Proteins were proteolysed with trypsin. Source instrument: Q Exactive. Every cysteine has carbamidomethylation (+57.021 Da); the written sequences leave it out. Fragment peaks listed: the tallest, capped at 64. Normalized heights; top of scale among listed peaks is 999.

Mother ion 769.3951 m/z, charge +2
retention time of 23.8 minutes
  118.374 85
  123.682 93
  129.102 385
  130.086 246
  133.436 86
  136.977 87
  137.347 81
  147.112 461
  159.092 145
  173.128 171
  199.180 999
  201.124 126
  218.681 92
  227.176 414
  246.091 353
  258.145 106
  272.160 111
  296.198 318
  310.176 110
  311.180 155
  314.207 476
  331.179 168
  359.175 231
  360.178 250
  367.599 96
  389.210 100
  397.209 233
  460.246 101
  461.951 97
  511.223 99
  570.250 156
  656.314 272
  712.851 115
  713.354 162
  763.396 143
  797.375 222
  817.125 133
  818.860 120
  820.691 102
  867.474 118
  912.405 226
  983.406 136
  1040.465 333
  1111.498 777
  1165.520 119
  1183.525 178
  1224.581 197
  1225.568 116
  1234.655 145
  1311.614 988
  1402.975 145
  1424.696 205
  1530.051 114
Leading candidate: ILSLAQDQVGGSAEK plus a sodium ion in place of a proton (+21.982 Da), site not determined
ID confidence: very likely, 90%
Explained peaks: 129.102: y1-H2O; 130.086: y1-NH3; 147.112: y1; 173.128: internal-LS-CO; 199.180: a2; 201.124: internal-LS; 227.176: b2; 272.160: internal-SLA; 296.198: b3-H2O; 314.207: b3; 570.250: y6; 656.314: y13++; 712.851: y14++; 713.354: y14++ isotope; 797.375: y8; 912.405: y9; 1040.465: y10; 1111.498: y11; 1224.581: y12; 1311.614: y13; 1424.696: y14